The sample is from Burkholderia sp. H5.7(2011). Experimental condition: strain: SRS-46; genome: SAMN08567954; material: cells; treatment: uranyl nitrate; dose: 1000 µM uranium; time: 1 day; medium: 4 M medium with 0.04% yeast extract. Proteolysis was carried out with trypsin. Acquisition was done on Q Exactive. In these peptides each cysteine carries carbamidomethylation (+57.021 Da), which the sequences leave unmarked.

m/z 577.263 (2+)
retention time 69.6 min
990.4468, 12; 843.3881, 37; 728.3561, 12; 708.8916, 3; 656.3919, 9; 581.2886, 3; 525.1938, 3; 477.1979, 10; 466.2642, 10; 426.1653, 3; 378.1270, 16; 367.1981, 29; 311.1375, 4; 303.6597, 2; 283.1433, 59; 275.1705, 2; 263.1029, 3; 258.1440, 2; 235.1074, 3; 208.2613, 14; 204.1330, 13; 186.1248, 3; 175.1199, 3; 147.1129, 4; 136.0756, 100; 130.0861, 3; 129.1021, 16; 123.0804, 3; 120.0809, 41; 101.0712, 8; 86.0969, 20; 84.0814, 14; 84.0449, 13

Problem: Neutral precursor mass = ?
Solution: The calculation (m/z − 1.00728) × 2 returns 1152.511 Da.

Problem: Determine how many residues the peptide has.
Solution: 9 residues in total.

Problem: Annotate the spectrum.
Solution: immonium K-NH3 84.0814, immonium F 120.0809, y1-H2O 129.1021, y1-NH3 130.0861, immonium Y 136.0756, y1 147.1129, y2-H2O 186.1248, y2 204.1330, int(FD-CO) 235.1074, int(FD) 263.1029, a2 283.1433, b2 311.1375, y3 367.1981, int(DFD) 378.1270, b3 426.1653, y4 466.2642, int(DFDV) 477.1979, int(FDFD) 525.1938, y5 581.2886, y6 728.3561, y7 843.3881, y8 990.4468

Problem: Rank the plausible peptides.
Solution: YFDFDVYGK, almost certain